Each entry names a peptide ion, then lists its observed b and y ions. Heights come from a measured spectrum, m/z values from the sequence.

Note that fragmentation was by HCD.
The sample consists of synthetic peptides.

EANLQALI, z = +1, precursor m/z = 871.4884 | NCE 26
315.13 <450> = b3
428.21 <290> = b4
556.27 <570> = b5
627.31 <1000> = b6
740.39 <610> = b7

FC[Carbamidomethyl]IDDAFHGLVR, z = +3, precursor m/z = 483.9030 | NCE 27
175.12 <40> = y1
274.19 <20> = y2
291.18 <110> = y5++
308.11 <270> = b2
364.71 <40> = y6++
387.27 <20> = y3
400.23 <90> = y7++
421.19 <10> = b3
444.29 <200> = y4
457.75 <160> = y8++
515.26 <440> = y9++
571.80 <1000> = y10++
581.35 <170> = y5
651.82 <400> = y11++
728.42 <70> = y6
799.46 <30> = y7
914.48 <40> = y8
1029.51 <70> = y9

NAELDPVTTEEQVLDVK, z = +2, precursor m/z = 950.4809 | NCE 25
147.11 <50> = y1
186.09 <580> = b2
246.18 <80> = y2
315.13 <630> = b3
361.21 <120> = y3
428.21 <260> = b4
474.29 <100> = y4
543.24 <470> = b5
573.36 <40> = y5
640.29 <10> = b6
679.36 <220> = y12++
701.42 <30> = y6
736.88 <30> = y13++
739.36 <100> = b7
793.42 <20> = y14++
830.46 <60> = y7
840.41 <50> = b8
857.94 <40> = y15++
893.46 <10> = y16++
941.46 <50> = b9
959.50 <80> = y8
1060.55 <150> = y9
1070.50 <10> = b10
1161.60 <270> = y10
1199.54 <20> = b11
1260.67 <50> = y11
1327.60 <20> = b12
1357.72 <1000> = y12
1426.67 <30> = b13
1472.75 <400> = y13
1585.83 <150> = y14
1654.78 <20> = b15
1714.87 <20> = y15

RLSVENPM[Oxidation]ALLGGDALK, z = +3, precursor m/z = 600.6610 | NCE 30
147.11 <70> = y1
260.20 <60> = y2
293.17 <30> = b5++
331.23 <80> = y3
350.19 <50> = b6++
398.72 <220> = b7++
456.29 <50> = b4
472.24 <230> = b8++
503.28 <60> = y5
507.76 <140> = b9++
551.30 <390> = y11++
560.30 <440> = y6
585.34 <150> = b5
673.39 <420> = y7
699.38 <1000> = b6
786.47 <200> = y8
857.51 <320> = y9
943.47 <50> = b8
1004.54 <60> = y10
1014.50 <140> = b9
1101.60 <20> = y11
1127.59 <40> = b10

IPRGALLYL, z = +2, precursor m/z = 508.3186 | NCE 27
132.10 <160> = y1
295.17 <440> = y2
304.70 <20> = b6++
361.24 <50> = b7++
408.25 <10> = y3
442.77 <70> = b8++
451.78 <10> = y8++
495.30 <30> = b5
608.39 <230> = b6
721.47 <1000> = b7
884.54 <350> = b8
902.55 <50> = y8

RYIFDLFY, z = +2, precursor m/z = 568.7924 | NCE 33
182.08 <330> = y1
329.15 <150> = y2
433.26 <50> = b3
580.32 <40> = b4
695.35 <1000> = b5
808.44 <710> = b6
955.50 <300> = b7

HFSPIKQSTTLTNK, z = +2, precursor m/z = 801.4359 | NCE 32
147.11 <90> = y1
261.16 <250> = y2
285.13 <1000> = b2
362.20 <200> = y3
372.17 <320> = b3
475.29 <80> = y4
576.34 <60> = y5
582.30 <80> = b5
615.86 <100> = y11++
659.37 <170> = y12++
710.40 <70> = b6
732.91 <150> = y13++
764.41 <100> = y7
892.47 <100> = y8
1020.57 <90> = y9
1127.58 <70> = b10
1230.71 <370> = y11
1240.67 <70> = b11
1317.74 <590> = y12
1341.72 <60> = b12
1464.81 <90> = y13

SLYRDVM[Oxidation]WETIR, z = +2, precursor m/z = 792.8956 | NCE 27
175.12 <1000> = y1
389.25 <1000> = y3
635.31 <667> = b5
950.48 <333> = y7
1196.54 <333> = b9